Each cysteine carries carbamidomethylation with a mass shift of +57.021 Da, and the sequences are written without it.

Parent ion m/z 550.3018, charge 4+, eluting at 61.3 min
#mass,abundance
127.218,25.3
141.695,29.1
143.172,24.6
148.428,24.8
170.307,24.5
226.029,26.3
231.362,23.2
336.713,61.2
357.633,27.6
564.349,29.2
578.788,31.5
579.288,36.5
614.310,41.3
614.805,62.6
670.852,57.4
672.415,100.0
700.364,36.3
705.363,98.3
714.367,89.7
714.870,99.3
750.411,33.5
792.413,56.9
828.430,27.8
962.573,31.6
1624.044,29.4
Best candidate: ARGVSDELGRDAISVGALQRK 90%
Modified residues: none
Chemical formula: C91H160N32O31
Calculated monoisotopic mass: 2197.1927 Da
Bonds covered: 7 of 20
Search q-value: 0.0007
Organism: Trichoplusia ni
Neutral mass: 2197.178 Da
Explained peaks: y6++ = 336.713 | b11++ = 578.788 | b11++ iso1 = 579.288 | b12++ = 614.310 | b13++ = 670.852 | y6 = 672.415 | b14-H2O++ = 705.363 | b14++ = 714.367 | b14++ iso1 = 714.870 | b16++ = 792.413 | b8 = 828.430

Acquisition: Origin (species): Trichoplusia ni. Sample conditions: strain: High Five cells; material: purified recombinant human UBR4/KCMF1/CALM1 complex with copurified insect proteins; extract: HisTrap affinity and size-exclusion purification. Proteins were digested with trypsin. Recorded with HCD fragmentation (instrument: Orbitrap Exploris 480).